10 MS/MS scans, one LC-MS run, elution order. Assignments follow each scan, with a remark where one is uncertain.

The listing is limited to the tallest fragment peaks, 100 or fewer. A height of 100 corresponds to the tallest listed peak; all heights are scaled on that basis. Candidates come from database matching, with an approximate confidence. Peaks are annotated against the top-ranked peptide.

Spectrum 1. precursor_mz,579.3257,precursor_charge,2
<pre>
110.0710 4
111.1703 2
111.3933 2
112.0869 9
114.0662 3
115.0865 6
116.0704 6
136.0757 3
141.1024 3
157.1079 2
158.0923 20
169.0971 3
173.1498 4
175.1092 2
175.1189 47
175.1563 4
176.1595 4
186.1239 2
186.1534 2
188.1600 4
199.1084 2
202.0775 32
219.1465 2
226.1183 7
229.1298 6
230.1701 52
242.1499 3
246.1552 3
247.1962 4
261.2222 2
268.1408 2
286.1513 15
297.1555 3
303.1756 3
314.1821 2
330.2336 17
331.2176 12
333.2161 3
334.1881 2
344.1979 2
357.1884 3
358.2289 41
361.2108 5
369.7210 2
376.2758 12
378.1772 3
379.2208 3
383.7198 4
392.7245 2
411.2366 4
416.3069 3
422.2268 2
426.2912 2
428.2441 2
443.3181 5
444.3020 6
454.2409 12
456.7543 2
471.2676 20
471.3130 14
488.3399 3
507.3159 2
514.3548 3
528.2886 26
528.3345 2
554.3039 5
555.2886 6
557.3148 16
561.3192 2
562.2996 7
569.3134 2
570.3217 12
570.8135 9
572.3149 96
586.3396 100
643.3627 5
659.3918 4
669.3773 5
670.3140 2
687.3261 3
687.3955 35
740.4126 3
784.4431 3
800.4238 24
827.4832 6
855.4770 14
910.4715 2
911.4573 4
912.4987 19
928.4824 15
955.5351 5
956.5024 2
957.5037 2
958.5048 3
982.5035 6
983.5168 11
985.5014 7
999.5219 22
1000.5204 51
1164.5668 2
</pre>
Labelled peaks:
175.1189 y1
246.1552 y2
303.1756 y3
471.2676 y5
572.3149 y6
800.4238 y8
358.2289 b1
471.3130 b2
586.3396 b3
784.4431 b5
855.4770 b6
912.4987 b7
157.1079 y1-H2O
158.0923 y1-NH3
229.1298 y2-NH3
286.1513 y3-NH3
357.1884 y4-NH3
454.2409 y5-NH3
554.3039 y6-H2O
555.2886 y6-NH3
670.3140 y7-NH3
569.3134 b3-NH3
669.3773 b4-H2O
330.2336 a1
443.3181 a2
827.4832 a6
570.3217 precursor-H2O++
570.8135 precursor-NH3++
141.1024 int(PA-CO)
169.0971 int(PA)
199.1084 int(TP)
226.1183 int(PAG)
297.1555 int(PAGA)
112.0869 imm(R-NH3)
230.1701 tag ion
Rank 1: [TMT6plex]-QLDTPAGAR - very strong
Mass error: -3.0 ppm; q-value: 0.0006

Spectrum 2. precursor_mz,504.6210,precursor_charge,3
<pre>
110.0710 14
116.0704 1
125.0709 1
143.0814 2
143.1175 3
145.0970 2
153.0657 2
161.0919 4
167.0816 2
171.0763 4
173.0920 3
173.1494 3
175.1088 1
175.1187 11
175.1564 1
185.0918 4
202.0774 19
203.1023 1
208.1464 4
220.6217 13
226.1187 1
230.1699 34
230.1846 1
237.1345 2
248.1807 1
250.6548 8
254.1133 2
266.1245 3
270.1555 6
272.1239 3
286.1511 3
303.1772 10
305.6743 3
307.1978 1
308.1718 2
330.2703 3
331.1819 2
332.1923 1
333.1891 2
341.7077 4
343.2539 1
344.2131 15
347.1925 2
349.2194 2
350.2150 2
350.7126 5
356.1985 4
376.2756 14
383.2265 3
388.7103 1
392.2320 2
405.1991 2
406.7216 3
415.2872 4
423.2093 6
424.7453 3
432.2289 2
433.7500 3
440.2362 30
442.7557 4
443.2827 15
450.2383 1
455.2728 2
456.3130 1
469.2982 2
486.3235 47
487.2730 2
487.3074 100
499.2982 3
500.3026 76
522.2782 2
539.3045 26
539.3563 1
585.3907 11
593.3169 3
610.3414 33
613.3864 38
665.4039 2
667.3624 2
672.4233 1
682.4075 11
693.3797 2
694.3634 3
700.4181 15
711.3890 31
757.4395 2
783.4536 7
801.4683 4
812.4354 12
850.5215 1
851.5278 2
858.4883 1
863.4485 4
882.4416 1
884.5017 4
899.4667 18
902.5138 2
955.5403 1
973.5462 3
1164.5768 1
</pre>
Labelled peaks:
175.1187 y1
303.1772 y2
440.2362 y3
220.6217 y3++
539.3045 y4
270.1555 y4++
610.3414 y5
305.6743 y5++
711.3890 y6
356.1985 y6++
812.4354 y7
406.7216 y7++
899.4667 y8
450.2383 y8++
344.2131 b1
443.2827 b2
500.3026 b3
613.3864 b4
700.4181 b5
801.4683 b6
902.5138 b7
973.5462 b8
286.1511 y2-NH3
423.2093 y3-NH3
522.2782 y4-NH3
593.3169 y5-NH3
693.3797 y6-H2O
694.3634 y6-NH3
347.1925 y6-H2O++
882.4416 y8-NH3
682.4075 b5-H2O
783.4536 b6-H2O
884.5017 b7-H2O
955.5403 b8-H2O
415.2872 a2
585.3907 a4
672.4233 a5
145.0970 int(TA-CO)
173.0920 int(TA)
175.1088 int(TT-CO)
185.0918 int(TT-H2O)
203.1023 int(TT)
237.1345 int(VH)
266.1245 int(HQ)
308.1718 int(AVH)
110.0710 imm(H)
230.1699 tag ion
Rank 1: [TMT6plex]-NVGISTTAVHQR - very strong
Mass error: -0.5 ppm; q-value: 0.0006

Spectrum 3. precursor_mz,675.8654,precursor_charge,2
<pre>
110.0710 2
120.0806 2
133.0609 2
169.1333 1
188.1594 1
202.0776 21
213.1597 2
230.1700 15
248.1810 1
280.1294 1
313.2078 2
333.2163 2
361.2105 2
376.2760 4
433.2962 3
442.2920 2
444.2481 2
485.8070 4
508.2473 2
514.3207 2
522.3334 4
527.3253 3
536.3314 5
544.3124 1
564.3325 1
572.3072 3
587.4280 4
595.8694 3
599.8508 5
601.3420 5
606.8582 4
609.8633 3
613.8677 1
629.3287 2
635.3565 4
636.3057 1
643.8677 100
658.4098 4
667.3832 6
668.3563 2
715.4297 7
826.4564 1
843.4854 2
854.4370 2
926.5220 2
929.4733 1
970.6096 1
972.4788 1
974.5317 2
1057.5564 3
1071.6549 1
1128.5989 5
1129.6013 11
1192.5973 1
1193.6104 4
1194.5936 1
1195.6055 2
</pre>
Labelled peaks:
376.2760 y1
433.2962 y2
658.4098 y4
715.4297 y5
843.4854 y6
974.5317 y7
508.2473 b2
636.3057 b3
826.4564 y6-NH3
444.2481 b2-CH4SO
572.3072 b3-CH4SO
629.3287 b4-CH4SO
854.4370 b6-CH4SO
643.8677 precursor-CH4SO++
230.1700 tag ion
Rank 1: [TMT6plex]-M[Oxidation]MQGPQGK[TMT6plex] - weak or [TMT6plex]-MM[Oxidation]QGPQGK[TMT6plex] - weak
The peaks do not settle the modification site.

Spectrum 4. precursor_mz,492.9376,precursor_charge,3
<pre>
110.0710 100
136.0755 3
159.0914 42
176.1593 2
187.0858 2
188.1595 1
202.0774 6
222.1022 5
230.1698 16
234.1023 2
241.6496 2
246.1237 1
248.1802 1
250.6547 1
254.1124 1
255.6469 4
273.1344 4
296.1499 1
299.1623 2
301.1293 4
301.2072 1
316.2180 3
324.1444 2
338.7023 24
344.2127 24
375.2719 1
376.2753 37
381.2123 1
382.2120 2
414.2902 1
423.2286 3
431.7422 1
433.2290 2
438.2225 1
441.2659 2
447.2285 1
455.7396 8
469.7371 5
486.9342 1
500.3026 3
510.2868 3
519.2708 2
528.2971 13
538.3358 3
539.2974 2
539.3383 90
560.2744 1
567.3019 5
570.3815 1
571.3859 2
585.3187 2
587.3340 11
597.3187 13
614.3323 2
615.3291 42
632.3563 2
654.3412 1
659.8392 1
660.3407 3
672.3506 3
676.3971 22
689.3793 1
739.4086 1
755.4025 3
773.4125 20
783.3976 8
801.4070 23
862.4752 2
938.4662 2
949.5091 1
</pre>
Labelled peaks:
376.2753 y1
539.3383 y2
676.3971 y3
338.7023 y3++
862.4752 y4
431.7422 y4++
949.5091 y5
567.3019 y7++
344.2127 b1
441.2659 b2
528.2971 b3
615.3291 b4
801.4070 b5
938.4662 b6
469.7371 b6++
423.2286 y4-NH3++
510.2868 b3-H2O
597.3187 b4-H2O
783.3976 b5-H2O
316.2180 a1
500.3026 a3
587.3340 a4
773.4125 a5
486.9342 precursor-H2O+++
273.1344 int(HY-CO)
296.1499 int(WH-CO)
301.1293 int(HY)
324.1444 int(WH)
110.0710 imm(H)
136.0755 imm(Y)
159.0914 imm(W)
230.1698 tag ion
Rank 1: [TMT6plex]-NPSSWHYK[TMT6plex] - very strong
Mass error: -1.2 ppm; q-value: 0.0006

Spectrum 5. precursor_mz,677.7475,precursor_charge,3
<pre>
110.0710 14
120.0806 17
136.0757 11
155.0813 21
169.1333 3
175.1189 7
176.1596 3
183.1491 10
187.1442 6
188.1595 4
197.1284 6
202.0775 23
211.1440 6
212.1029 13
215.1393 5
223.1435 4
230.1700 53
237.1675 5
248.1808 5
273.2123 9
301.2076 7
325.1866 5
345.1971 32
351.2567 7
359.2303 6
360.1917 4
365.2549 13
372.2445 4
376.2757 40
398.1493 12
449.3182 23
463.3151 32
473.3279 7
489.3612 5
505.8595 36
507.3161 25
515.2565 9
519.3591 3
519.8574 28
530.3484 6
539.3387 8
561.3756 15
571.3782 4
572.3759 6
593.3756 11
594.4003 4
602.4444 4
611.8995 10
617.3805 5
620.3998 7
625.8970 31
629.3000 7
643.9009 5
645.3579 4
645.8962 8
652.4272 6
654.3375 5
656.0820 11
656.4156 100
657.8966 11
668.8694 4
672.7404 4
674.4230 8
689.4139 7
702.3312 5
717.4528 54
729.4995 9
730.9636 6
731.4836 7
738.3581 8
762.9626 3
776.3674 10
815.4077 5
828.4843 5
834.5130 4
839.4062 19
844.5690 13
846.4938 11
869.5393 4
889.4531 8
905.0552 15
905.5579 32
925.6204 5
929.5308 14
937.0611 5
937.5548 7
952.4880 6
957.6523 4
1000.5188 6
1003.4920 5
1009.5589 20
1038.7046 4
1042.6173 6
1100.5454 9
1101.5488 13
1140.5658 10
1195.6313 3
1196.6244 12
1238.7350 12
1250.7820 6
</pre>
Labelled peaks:
376.2757 y1
507.3161 y2
620.3998 y3
717.4528 y4
359.2303 y4++
846.4938 y5
301.2076 b1
372.2445 b2
729.4995 b3
365.2549 b3++
925.6204 b5
463.3151 b5++
1038.7046 b6
519.8574 b6++
593.3756 b7++
657.8966 b8++
762.9626 b10++
828.4843 b11++
929.5308 y6-CH4SO
1042.6173 y7-CH4SO
1238.7350 y9-CH4SO
1250.7820 b8-CH4SO
273.2123 a1
656.4156 precursor-CH4SO+++
230.1700 tag ion
Rank 1: [TMT6plex]-AAK[TMT6plex]PVIM[Oxidation]EPIMK[TMT6plex] - very strong
Mass error: -1.7 ppm; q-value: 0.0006

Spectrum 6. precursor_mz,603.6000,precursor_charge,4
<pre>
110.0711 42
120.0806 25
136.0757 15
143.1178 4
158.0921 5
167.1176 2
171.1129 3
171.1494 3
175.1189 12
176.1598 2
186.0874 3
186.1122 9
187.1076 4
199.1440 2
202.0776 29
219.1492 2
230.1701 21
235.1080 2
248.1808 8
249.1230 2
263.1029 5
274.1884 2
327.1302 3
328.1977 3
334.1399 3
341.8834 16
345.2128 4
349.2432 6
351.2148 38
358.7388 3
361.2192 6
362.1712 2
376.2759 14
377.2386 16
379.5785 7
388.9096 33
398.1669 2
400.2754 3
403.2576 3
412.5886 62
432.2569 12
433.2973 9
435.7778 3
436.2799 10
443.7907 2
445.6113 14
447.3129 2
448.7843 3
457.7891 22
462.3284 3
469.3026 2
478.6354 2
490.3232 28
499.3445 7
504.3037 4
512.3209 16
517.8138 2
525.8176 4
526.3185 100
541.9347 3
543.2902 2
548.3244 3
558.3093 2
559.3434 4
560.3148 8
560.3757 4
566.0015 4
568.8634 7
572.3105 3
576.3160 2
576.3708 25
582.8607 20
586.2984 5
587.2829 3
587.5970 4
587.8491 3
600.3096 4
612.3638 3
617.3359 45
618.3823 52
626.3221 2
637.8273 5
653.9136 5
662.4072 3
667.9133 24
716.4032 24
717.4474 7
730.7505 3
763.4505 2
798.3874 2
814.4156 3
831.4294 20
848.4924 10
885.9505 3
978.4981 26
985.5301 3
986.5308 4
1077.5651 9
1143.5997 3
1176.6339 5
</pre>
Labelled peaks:
175.1189 y1
274.1884 y2
361.2192 y3
432.2569 y4
560.3148 y5
617.3359 y6
716.4032 y7
831.4294 y8
978.4981 y9
1077.5651 y10
1176.6339 y11
358.7388 b2++
457.7891 b4++
526.3185 b5++
351.2148 b5+++
582.8607 b6++
388.9096 b6+++
618.3823 b7++
412.5886 b7+++
667.9133 b8++
445.6113 b8+++
717.4474 b9++
478.6354 b9+++
848.4924 b11++
566.0015 b11+++
158.0921 y1-NH3
543.2902 y5-NH3
600.3096 y6-NH3
448.7843 b4-H2O++
143.1178 int(AV-CO)
171.1129 int(AV)
171.1494 int(VV-CO)
186.0874 int(GQ)
187.1076 int(SV)
199.1440 int(VV)
235.1080 int(FD-CO)
263.1029 int(FD)
362.1712 int(VFD)
110.0711 imm(H)
120.0806 imm(F)
230.1701 tag ion
Rank 1: [TMT6plex]-EK[TMT6plex]PTHLAVVFDVGQASVR - very strong
Mass error: -1.2 ppm; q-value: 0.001

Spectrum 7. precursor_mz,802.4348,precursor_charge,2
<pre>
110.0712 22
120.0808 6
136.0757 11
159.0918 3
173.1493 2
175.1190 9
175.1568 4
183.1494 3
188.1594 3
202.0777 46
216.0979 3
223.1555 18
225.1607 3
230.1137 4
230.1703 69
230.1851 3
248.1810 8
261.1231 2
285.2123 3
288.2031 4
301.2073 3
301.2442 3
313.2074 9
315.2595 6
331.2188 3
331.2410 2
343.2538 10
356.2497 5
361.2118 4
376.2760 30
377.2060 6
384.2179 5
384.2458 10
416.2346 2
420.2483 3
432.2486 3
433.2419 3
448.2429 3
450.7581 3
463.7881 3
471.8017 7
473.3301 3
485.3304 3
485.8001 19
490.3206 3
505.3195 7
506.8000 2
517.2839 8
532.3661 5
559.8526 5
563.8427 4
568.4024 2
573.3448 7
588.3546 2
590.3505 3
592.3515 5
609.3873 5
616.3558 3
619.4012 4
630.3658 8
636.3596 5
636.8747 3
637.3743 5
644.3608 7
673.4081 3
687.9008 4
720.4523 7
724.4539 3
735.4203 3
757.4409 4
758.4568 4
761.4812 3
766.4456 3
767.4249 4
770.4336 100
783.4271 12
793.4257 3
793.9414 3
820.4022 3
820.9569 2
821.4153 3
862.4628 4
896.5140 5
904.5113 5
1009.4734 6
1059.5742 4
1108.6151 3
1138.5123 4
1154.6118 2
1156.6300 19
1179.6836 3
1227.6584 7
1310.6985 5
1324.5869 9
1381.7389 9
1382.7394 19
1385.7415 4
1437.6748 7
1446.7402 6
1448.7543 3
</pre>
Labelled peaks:
376.2760 y1
505.3195 y2
636.3596 y3
783.4271 y4
896.5140 y5
1059.5742 y6
1156.6300 y7
1227.6584 y8
377.2060 b1
448.2429 b2
384.2458 b2-CH4SO
644.3608 b4-CH4SO
757.4409 b5-CH4SO
904.5113 b6-CH4SO
420.2483 a2
770.4336 precursor-CH4SO++
793.4257 precursor-H2O++
120.0808 imm(F)
136.0757 imm(Y)
230.1703 tag ion
Rank 1: [TMT6plex]-M[Oxidation]APYIFMEK[TMT6plex] - very strong
Mass error: -0.3 ppm; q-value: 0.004

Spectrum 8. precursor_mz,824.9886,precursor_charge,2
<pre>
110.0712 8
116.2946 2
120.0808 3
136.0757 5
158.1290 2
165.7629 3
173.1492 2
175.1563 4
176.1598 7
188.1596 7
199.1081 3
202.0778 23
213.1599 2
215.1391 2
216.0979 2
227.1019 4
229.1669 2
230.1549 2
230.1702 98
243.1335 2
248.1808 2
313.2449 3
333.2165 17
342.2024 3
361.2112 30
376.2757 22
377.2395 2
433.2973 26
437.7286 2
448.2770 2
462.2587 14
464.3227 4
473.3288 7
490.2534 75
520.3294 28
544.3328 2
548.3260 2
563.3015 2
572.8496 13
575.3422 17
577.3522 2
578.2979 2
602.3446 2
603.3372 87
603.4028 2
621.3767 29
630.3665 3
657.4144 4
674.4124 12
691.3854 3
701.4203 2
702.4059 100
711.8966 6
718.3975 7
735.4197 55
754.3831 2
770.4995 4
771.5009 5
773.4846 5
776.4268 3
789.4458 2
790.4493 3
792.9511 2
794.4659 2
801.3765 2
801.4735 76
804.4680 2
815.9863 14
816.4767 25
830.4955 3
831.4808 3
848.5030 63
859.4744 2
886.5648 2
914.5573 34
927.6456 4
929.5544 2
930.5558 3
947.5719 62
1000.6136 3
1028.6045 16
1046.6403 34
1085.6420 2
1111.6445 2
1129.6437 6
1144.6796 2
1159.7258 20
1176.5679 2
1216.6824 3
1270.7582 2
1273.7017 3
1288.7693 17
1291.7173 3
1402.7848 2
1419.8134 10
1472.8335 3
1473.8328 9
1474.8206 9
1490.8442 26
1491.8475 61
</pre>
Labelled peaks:
376.2757 y1
433.2973 y2
520.3294 y3
621.3767 y4
735.4197 y5
848.5030 y6
947.5719 y7
1046.6403 y8
1159.7258 y9
1288.7693 y10
361.2112 b1
490.2534 b2
603.3372 b3
702.4059 b4
801.4735 b5
914.5573 b6
1028.6045 b7
1129.6437 b8
1216.6824 b9
1273.7017 b10
718.3975 y5-NH3
830.4955 y6-H2O
831.4808 y6-NH3
929.5544 y7-H2O
1270.7582 y10-H2O
1111.6445 b8-H2O
333.2165 a1
462.2587 a2
575.3422 a3
674.4124 a4
773.4846 a5
886.5648 a6
815.9863 precursor-H2O++
816.4767 precursor-NH3++
213.1599 int(LV)
215.1391 int(EL-CO)
216.0979 int(NT)
243.1335 int(EL)
342.2024 int(ELV)
230.1702 tag ion
Rank 1: [TMT6plex]-MELVVLNTSGK[TMT6plex] - very strong
Mass error: -0.5 ppm; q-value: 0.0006

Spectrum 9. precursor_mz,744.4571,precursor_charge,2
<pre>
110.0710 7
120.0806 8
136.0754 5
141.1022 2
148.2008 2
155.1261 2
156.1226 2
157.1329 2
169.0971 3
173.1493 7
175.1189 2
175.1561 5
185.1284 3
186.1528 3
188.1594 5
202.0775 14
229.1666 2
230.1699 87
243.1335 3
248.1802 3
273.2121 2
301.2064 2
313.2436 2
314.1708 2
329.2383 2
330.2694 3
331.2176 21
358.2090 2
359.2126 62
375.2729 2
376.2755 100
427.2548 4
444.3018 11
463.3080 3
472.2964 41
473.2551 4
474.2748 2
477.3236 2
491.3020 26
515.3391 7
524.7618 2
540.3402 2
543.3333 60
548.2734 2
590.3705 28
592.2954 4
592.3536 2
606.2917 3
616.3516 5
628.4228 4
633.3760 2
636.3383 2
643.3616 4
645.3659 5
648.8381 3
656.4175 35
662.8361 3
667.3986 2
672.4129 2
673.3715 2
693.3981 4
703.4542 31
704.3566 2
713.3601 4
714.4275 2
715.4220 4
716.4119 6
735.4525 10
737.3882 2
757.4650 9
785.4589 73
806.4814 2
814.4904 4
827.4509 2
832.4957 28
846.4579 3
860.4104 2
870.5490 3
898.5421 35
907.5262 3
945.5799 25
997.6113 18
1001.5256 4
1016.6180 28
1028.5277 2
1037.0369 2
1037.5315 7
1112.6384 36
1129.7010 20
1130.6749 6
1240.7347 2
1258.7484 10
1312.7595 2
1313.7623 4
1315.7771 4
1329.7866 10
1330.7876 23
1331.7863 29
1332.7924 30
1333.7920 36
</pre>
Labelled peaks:
376.2755 y1
491.3020 y2
590.3705 y3
703.4542 y4
832.4957 y5
945.5799 y6
1016.6180 y7
1129.7010 y8
359.2126 b1
472.2964 b2
543.3333 b3
656.4175 b4
785.4589 b5
898.5421 b6
997.6113 b7
1112.6384 b8
474.2748 y2-NH3
814.4904 y5-H2O
331.2176 a1
444.3018 a2
515.3391 a3
628.4228 a4
757.4650 a5
870.5490 a6
735.4525 precursor-H2O++
157.1329 int(LA-CO)
185.1284 int(LA)
243.1335 int(IE)
314.1708 int(AIE)
427.2548 int(LAIE)
230.1699 tag ion
Rank 1: [TMT6plex]-ELAIEIVDK[TMT6plex] - very strong
Mass error: -1.1 ppm; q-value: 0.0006

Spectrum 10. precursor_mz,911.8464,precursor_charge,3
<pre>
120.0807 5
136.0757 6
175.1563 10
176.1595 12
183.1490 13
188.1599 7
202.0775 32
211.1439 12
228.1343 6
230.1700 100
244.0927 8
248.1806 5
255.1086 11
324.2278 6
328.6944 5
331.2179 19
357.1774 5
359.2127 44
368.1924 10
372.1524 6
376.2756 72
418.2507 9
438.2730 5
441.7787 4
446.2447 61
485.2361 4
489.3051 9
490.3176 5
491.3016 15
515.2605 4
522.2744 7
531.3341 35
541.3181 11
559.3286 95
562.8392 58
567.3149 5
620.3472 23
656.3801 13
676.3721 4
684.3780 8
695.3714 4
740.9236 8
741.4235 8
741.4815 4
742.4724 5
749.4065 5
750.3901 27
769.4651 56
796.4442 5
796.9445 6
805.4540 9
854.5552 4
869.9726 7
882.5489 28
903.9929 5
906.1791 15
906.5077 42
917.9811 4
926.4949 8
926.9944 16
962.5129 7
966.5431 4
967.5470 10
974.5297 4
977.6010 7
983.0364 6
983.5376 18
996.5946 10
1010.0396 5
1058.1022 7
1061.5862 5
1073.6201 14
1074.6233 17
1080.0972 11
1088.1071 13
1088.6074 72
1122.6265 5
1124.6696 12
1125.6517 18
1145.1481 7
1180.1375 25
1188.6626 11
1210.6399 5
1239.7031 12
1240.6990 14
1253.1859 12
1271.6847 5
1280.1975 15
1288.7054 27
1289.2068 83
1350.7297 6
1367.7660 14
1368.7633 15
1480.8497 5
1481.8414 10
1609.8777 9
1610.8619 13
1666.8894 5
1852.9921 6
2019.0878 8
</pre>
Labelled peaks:
376.2756 y1
491.3016 y2
620.3472 y3
977.6010 y4
489.3051 y4++
1124.6696 y5
562.8392 y5++
1239.7031 y6
1367.7660 y7
684.3780 y7++
1480.8497 y8
740.9236 y8++
926.4949 y11++
983.0364 y12++
1088.1071 y14++
359.2127 b1
446.2447 b2
559.3286 b3
656.3801 b4
769.4651 b5
882.5489 b6
996.5946 b7
1609.8777 b12
1350.7297 y7-NH3
796.4442 y9-NH3++
917.9811 y11-NH3++
974.5297 y12-NH3++
541.3181 b3-H2O
331.2179 a1
418.2507 a2
531.3341 a3
854.5552 a6
906.1791 precursor-NH3+++
183.1490 int(LP-CO)
211.1439 int(LP)
228.1343 int(IN)
244.0927 int(NE)
324.2278 int(LPI)
357.1774 int(INE)
372.1524 int(NEQ)
438.2730 int(PIIN)
485.2361 int(INEQ)
567.3149 int(PIINE)
695.3714 int(PIINEQ)
749.4065 int(DFK[TMT6plex]E)
120.0807 imm(F)
230.1700 tag ion
741.4235 y8++ 13C
796.9445 y9-NH3++ 13C
906.5077 precursor-NH3+++ 13C
926.9944 y11++ 13C
1240.6990 y6 13C
1368.7633 y7 13C
Rank 1: [TMT6plex]-ESLPIINEQLQDFK[TMT6plex]EDK[TMT6plex] - very strong
Mass error: -1.1 ppm; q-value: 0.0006

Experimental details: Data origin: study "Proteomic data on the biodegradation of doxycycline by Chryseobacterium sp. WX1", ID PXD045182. The sample originates from Chryseobacterium sp. P567. A doxycycline-degrading bacterium, Chryseobacterium sp. WX1, was studied to understand the molecular basis of doxycycline degradation. Cells were grown in triplicate in degradation medium with or without doxycycline (50 mg/L) for 24 h, and proteomes were compared by TMT-labelled quantitative proteomics, with the pooled TMT sample fractionated into 14 runs. Experimental condition: strain: WX1; material: cells; time: 24 h; medium: doxycycline degradation medium. Digestion was done with trypsin. Instrument: Orbitrap Exploris 480 (fragmentation by HCD).